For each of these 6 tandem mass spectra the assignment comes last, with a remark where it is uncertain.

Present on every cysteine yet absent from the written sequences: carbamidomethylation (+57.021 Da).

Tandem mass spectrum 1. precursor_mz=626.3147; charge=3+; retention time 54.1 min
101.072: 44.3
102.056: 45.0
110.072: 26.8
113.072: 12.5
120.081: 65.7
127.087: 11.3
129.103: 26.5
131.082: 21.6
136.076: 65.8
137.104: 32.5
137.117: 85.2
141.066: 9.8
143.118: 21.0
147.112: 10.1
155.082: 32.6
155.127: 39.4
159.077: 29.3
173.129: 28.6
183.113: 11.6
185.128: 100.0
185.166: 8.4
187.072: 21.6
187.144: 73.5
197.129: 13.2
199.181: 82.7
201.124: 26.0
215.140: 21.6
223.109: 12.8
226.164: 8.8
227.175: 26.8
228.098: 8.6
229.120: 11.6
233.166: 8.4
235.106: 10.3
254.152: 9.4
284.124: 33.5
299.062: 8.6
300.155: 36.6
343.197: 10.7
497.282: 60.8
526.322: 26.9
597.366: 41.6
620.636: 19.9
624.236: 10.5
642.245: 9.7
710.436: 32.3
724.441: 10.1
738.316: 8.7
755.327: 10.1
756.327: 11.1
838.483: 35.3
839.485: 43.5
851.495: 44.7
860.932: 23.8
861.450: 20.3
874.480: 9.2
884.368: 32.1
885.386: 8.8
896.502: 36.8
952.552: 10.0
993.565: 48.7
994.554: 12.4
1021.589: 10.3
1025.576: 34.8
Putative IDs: {"GSDHSASLEPGELAELVR(+10)": "99%"}
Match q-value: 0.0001; Protein match: N-acetylneuraminate-9-phosphate synthase (NANS, Q9NR45); Residues: 247-264; Order taken from the database: G1-S7, E15-V17
Matched peaks:
y(1) 185.128
y(4) 526.322
y(5) 597.366
y(6) 710.436
y(7) 839.485
y(8) 896.502
y(9) 993.565
y(9)++ 497.282
b(7) 642.245
b(8) 755.327
b(9) 884.368
b(7)-H2O 624.236
precursor-NH3+++ 620.636
int(EPG) 284.124
int(GEL) 300.155
imm. E 102.056
imm. H 110.072

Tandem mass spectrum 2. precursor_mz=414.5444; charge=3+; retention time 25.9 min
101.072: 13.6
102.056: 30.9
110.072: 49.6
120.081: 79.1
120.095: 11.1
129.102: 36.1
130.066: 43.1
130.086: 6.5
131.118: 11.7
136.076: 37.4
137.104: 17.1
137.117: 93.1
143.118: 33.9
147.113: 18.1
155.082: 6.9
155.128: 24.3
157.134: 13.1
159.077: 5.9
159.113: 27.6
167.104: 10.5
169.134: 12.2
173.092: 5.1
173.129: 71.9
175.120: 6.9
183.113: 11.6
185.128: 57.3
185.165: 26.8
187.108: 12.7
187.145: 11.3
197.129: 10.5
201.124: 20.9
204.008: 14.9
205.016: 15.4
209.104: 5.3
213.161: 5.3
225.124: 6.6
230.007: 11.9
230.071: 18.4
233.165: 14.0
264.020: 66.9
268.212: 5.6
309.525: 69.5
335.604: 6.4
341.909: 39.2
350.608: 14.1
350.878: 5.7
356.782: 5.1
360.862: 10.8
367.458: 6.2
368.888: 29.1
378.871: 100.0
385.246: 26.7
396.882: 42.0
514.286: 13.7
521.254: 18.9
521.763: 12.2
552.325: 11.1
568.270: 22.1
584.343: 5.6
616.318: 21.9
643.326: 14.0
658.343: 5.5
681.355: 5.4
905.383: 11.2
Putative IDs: {"SLK(+8)DM(ox)EESIR(+10)": "80%"}
Matched peaks:
y(1) 185.128
y(3) 385.246
y(4) 514.286
y(5) 643.326
y(7) 905.383
y(8)++ 521.254
b(2) 201.124
b(2)-H2O 183.113
a(2) 173.129
imm. E 102.056

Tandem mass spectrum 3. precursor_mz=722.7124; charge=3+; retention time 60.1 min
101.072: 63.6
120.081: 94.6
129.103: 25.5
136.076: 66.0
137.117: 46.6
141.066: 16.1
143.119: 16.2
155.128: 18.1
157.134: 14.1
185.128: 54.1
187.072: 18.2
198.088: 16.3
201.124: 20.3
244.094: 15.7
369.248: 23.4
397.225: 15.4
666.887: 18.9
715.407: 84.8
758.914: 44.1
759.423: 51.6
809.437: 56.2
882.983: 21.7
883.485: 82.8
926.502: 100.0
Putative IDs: {"ADQSFTSPPPR(+10)DFLLDIAR(+10)": "99%"}
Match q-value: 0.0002; Order taken from the database: A1-D2, F5-S7, P9-D16, I17-A18
Matched peaks:
y(1) 185.128
y(3) 369.248
y(11)++ 666.887
y(12)++ 715.407
y(15)++ 882.983
y(16)++ 926.502
b(2) 187.072
int(DQ) 244.094
imm. Q 101.072
imm. F 120.081

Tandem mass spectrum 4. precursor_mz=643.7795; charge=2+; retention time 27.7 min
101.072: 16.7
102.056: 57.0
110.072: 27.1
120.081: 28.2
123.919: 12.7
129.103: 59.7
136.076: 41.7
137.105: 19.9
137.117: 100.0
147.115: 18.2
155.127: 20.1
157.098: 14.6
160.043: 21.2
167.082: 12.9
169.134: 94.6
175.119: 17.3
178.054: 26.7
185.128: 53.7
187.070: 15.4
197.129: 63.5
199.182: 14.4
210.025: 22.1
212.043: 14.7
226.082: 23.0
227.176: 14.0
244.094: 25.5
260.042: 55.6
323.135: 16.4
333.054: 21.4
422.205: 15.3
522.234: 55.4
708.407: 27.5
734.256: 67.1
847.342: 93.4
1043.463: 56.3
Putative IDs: {"ENPVINDCCR(+10)": "80%"}
Matched peaks:
y(1) 185.128
y(5) 734.256
y(6) 847.342
y(8) 1043.463
y(8)++ 522.234
b(2) 244.094
b(2)-H2O 226.082
b(3)-H2O 323.135
b(4)-H2O 422.205
a(1) 102.056

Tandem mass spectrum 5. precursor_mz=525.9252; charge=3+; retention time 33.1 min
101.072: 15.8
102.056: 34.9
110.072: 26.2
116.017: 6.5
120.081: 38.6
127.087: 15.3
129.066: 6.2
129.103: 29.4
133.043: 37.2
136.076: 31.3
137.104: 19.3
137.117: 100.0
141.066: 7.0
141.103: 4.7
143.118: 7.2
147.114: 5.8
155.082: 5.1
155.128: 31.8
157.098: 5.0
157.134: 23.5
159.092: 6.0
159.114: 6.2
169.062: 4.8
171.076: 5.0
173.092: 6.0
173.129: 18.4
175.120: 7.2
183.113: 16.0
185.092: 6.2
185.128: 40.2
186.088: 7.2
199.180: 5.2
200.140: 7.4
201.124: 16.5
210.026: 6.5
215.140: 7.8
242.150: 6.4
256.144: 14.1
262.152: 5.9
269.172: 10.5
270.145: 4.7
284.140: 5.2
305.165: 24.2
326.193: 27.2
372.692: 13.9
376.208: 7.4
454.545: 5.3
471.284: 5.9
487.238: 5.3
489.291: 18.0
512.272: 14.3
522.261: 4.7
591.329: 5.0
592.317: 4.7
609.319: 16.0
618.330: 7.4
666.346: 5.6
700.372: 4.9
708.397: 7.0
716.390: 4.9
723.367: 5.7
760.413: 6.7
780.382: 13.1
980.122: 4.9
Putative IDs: {"EGAK(+8)LECGGGPWGNK(+8)": "99%"}
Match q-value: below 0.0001; Protein match: Aldehyde dehydrogenase 1A1 (ALDH1A1, P00352); Residues: 364-378; Order taken from the database: E1-C7
Matched peaks:
y(1) 155.128
y(2) 269.172
y(3) 326.193
y(4) 512.272
y(5) 609.319
y(5)++ 305.165
y(6) 666.346
y(7) 723.367
y(8) 780.382
y(1)-H2O 137.117
b(2)-H2O 169.062
b(4)-H2O 376.208
b(5)-H2O 489.291
b(6)-H2O 618.330
a(1) 102.056
imm. C(cam) 133.043
imm. W 159.092

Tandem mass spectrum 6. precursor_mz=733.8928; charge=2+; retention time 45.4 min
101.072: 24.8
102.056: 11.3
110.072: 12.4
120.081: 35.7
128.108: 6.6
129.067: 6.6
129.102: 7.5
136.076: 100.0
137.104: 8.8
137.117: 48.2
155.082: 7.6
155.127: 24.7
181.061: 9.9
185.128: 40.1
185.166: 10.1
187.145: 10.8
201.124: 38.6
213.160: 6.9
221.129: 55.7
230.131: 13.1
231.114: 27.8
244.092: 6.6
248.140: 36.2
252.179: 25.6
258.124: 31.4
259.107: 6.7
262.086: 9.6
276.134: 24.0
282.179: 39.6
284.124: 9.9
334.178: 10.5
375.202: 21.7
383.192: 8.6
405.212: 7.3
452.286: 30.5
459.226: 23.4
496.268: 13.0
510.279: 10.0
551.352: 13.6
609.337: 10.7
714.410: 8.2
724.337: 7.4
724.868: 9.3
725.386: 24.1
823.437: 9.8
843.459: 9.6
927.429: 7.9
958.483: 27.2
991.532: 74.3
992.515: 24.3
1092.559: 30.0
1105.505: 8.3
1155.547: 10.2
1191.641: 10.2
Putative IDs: {"QFVTPADVVSGNPK(+8)": "99%"}
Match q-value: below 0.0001; Order taken from the database: Q1-F2, P5-A6, D7-V8, S10-N12
Matched peaks:
y(1) 155.127
y(2) 252.179
y(5) 510.279
y(6) 609.337
y(8) 823.437
y(10) 991.532
y(10)++ 496.268
y(12) 1191.641
b(2) 276.134
b(3) 375.202
y(1)-H2O 137.117
b(2)-H2O 258.124
b(2)-NH3 259.107
b(4)-NH3 459.226
a(1) 101.072
a(2) 248.140
int(PAD) 284.124
int(PADV) 383.192
imm. F 120.081

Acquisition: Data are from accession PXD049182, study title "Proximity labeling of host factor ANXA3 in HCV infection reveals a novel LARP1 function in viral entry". The study looks for host proteins near annexin A3 (ANXA3) in hepatitis C virus-infected hepatoma cells, using BioID2 proximity labeling with SILAC quantification. ANXA3-BioID2 or BioID2-only cells, HCV-infected or uninfected, were biotin-labeled. SILAC-labeled Huh7.5 cells, biotin labeling, streptavidin pull-down of mixed light/heavy lysates, SDS-PAGE and in-gel trypsin digestion; nanoAcquity C18 60 min gradient, Q Exactive DDA top15 HCD. Experimental condition: organism: Homo sapiens; hepatitis C virus; strain: Huh7.5; material: cell lysate streptavidin pull-down; extract: biotinylated proteins, streptavidin enrichment, in-gel trypsin digest. Protease for the digest: trypsin. How were the spectra acquired? On Q Exactive, using HCD.